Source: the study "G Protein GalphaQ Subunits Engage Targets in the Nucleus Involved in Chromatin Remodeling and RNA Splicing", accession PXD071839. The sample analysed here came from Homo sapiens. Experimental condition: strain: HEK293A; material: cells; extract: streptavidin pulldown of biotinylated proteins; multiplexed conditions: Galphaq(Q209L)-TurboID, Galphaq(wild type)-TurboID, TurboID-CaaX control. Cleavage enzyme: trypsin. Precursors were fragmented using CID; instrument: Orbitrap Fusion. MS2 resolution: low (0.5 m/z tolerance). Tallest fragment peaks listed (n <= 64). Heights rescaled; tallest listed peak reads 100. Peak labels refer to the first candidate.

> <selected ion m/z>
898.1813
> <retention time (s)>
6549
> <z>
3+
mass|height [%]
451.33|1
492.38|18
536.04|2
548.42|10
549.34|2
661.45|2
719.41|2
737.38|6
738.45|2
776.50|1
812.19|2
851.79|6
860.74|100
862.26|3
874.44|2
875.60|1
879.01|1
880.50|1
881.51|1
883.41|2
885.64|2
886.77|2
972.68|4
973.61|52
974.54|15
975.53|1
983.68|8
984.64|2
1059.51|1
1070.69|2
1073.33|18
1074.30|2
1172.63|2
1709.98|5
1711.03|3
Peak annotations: y13²⁺ = 860.74, b6 = 973.61, y6²⁺ = 492.38, b17²⁺ = 1073.33, b6 isotope = 974.54, y2 = 548.42, y6 = 983.68, b13 = 1709.98, b13 isotope = 1711.03, b5 = 874.44, y6 isotope = 984.64, y3 = 661.45, y2 isotope = 549.34, y1 = 451.33, b5 isotope = 875.60
Call: (+304.21)-AQQELVPPQQQASPPQLPK(+304.21)
Confidence: confident
Other contenders: none close
Elemental formula: C108[13C]14H200N28[15N]4O35 | Monoisotopic mass: 2691.5205 Da | Error: +0.6 ppm | Matched intensity: 84% | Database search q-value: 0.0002 | Observed mass: 2691.522 Da